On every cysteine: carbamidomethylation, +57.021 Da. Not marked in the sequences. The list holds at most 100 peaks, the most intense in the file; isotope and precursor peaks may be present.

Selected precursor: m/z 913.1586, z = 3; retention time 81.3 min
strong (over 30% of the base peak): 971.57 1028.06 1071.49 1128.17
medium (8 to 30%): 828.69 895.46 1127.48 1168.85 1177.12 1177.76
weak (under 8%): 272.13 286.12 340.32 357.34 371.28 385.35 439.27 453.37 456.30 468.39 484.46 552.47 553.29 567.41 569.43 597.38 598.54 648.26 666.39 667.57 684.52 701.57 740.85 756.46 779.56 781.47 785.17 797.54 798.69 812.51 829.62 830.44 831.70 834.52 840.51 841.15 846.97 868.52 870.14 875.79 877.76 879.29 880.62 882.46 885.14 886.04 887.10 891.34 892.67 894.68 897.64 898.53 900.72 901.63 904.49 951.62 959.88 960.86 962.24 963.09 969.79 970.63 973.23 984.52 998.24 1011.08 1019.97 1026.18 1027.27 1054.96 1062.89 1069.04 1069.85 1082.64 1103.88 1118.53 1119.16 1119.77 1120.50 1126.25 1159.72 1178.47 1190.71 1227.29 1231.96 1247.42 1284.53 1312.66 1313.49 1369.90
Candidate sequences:
  IGDVVLSIDGISAQGMTHLEAQNKIK - 99%
PTMs: none; Elemental formula: C118H201N33O39S; Calculated mass: 2736.4480 Da; Precursor error: +2.2 ppm; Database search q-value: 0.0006; Protein: PDZ and LIM domain protein 5 (Pdlim5, Q8CI51); Location: 46-71; Observed mass: 2736.454 Da
Annotation:
286.12  b3
371.28  y3-NH3
385.35  b4
597.38  b6
598.54  b6 13C
666.39  b7-H2O
667.57  b7-H2O 13C
701.57  y6
828.69  y15++
885.14  y16++
895.46  b9-NH3
1071.49  y20++
1127.48  y21++
1177.12  y22++
1284.53  y24++

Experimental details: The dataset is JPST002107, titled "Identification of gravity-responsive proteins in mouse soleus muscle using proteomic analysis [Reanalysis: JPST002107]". Species sampled: Mus musculus. Digestion of the proteins employed trypsin. The instrument in this experiment was LTQ Orbitrap Elite; ions were fragmented by CID. Fragments were measured at unit resolution, so match them within 0.5 m/z.